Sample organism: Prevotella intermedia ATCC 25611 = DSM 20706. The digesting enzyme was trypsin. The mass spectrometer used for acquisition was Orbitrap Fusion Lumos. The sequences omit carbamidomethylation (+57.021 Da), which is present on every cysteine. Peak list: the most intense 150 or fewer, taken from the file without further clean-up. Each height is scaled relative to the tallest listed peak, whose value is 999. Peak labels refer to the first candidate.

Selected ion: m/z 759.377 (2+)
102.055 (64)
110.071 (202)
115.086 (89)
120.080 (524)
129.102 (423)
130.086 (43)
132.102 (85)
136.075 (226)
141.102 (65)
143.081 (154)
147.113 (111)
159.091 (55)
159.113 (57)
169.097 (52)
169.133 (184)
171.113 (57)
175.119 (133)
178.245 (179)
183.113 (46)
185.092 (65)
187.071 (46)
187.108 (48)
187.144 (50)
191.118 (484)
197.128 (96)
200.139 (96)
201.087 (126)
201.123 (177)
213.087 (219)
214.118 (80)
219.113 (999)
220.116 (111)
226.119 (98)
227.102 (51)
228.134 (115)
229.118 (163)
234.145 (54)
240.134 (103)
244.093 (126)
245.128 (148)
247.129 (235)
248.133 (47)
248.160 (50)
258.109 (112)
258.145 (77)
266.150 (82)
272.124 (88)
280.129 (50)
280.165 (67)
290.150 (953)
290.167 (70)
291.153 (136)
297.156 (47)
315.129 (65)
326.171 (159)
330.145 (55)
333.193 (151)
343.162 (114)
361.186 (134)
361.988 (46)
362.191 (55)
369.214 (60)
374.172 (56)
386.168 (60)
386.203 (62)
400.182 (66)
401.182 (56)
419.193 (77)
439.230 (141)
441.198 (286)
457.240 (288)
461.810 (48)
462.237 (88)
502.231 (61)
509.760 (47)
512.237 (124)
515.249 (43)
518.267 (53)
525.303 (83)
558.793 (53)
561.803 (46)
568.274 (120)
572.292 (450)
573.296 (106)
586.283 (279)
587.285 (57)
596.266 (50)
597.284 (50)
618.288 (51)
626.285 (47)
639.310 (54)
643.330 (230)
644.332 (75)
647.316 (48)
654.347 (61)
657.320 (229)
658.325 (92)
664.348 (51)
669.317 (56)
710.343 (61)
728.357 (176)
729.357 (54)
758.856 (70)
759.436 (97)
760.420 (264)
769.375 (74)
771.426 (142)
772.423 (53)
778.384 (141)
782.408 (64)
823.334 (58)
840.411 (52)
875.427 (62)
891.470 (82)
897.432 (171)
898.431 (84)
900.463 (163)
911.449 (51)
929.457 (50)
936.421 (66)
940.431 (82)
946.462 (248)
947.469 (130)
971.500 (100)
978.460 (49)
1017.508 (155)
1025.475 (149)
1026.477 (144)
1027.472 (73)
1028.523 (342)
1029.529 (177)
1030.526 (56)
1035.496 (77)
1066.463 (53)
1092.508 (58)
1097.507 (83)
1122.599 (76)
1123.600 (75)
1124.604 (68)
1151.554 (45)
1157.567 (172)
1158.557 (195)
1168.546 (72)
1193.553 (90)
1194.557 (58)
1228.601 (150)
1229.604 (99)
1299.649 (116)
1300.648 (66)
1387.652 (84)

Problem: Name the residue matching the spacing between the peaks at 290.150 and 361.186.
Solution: Difference 71.036, in line with alanine (A) (residue mass 71.037).

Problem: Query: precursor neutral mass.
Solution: 1516.739 Da, the result of (m/z minus 1.00728) times 2.

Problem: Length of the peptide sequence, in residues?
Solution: It contains 15 residues.

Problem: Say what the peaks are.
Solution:
ion	m/z
y1 +I	132.10
y2 +D	247.13
y5 +PDL	572.29
y6 +A	643.33
y7 +K	771.43
y8 +E	900.46
y9 +A	971.50
y10 +G	1028.52
y11 +E	1157.57
y12 +A	1228.60
y13 +A	1299.65
b2 +FA	219.11
b3 +A	290.15
b4 +A	361.19
b7 +EGA	618.29
b9 +EK	875.43
b10 +A	946.46
y2-H2O	229.12
a2	191.12
a4	333.19
int. AA-CO	115.09
int. AP-CO	141.10
int. AA	143.08
int. AP	169.10
int. PD-CO	185.09
int. EG	187.07
int. KA	200.14
int. AE	201.09
int. PD	213.09
int. AAA	214.12
int. EK-H2O	240.13
int. AEG	258.11
int. EK	258.15
int. AAE	272.12
int. PDL	326.17
int. AAAE	343.16
int. GAEK	386.20
int. PDLD	441.20
Imm-E	102.06
Imm-F	120.08
b2 isotope	220.12
y2 isotope	248.13
b3 isotope	291.15
b4 isotope	362.19
y5 isotope	573.30
y6 isotope	644.33
y7 isotope	772.42
b10 isotope	947.47
y10 isotope	1029.53
y10 2nd isotope	1030.53
y12 isotope	1229.60
y13 isotope	1300.65

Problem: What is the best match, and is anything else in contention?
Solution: {"FAAAEGAEKAPDLDI": 0.99}

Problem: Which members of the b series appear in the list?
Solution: b2, b3, b4, b7, b9 and b10.